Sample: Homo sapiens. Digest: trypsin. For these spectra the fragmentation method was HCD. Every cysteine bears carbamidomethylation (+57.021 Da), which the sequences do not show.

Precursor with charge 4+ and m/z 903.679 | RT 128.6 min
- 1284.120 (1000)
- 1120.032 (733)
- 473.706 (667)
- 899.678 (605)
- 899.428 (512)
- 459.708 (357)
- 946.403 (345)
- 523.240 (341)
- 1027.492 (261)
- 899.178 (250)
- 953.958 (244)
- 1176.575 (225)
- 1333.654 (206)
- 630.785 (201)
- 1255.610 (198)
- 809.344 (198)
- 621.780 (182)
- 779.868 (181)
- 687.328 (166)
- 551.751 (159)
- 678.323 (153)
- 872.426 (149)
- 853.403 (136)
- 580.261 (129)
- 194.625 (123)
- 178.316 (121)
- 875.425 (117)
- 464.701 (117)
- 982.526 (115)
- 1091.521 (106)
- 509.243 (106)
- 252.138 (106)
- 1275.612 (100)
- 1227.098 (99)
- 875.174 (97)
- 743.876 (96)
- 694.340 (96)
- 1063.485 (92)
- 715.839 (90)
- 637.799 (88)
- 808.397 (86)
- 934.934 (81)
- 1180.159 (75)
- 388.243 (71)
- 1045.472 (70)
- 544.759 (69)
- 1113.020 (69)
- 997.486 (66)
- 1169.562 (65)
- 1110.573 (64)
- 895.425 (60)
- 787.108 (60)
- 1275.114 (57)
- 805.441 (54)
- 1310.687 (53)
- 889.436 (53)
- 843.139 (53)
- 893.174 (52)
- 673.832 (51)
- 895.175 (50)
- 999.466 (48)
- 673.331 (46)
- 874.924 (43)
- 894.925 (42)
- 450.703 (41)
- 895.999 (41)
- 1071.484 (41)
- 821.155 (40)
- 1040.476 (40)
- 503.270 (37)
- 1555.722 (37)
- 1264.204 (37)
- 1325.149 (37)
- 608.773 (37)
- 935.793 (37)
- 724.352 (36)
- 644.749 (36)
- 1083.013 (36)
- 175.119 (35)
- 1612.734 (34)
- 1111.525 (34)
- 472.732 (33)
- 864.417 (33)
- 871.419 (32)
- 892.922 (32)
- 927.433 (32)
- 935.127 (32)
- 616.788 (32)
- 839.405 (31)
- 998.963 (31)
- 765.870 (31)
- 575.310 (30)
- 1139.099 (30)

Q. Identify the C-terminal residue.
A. Arginine, written R.

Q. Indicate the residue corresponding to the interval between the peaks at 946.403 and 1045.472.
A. Here the gap is 99.069, a match for valine (V) with its residue mass of 99.068.

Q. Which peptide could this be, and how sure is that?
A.
1) DTDRFSSHVGGTLGQFYQEVLWGSPAASDDGRR (confidence 99%)

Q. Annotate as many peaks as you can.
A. 175.12 is y1, 194.63 is y3++, 252.14 is y4++, 388.24 is y3, 464.70 is b8-H2O++, 472.73 is y9++, 473.71 is b8++, 503.27 is y4, 523.24 is b9++, 544.76 is y11++, 551.75 is b10++, 580.26 is b11++, 621.78 is b12-H2O++, 630.79 is b12++, 637.80 is y12++, 678.32 is b13-H2O++, 687.33 is b13++, 694.34 is y13++, 715.84 is b14++, 743.88 is y14++, 779.87 is b15++, 808.40 is y15++, 809.34 is b7, 853.40 is b16++, 872.43 is y16++, 874.92 is y32++++, 875.17 is y32++++ isotope, 875.43 is y32++++ 2nd isotope, 889.44 is y25+++, 899.18 is parent-H2O++++, 899.43 is parent-NH3++++, 899.68 is parent-NH3++++ isotope, 927.43 is y9-NH3, 934.93 is b17++, 935.13 is y26+++, 946.40 is b8, 953.96 is y17++, 998.96 is b18++, 999.47 is b18++ isotope, 1027.49 is y18++, 1045.47 is b9, 1063.49 is b19++, 1071.48 is y11-NH3, 1083.01 is y19-NH3++, 1091.52 is y19++, 1111.53 is y20-NH3++, 1113.02 is b20++, 1120.03 is y20++, 1169.56 is b21++, 1176.58 is y21++, 1227.10 is y22++, 1255.61 is y23++, 1275.11 is y24-H2O++, 1275.61 is y24-NH3++, 1284.12 is y24++, 1325.15 is y25-NH3++, 1333.65 is y25++, 1612.73 is b30++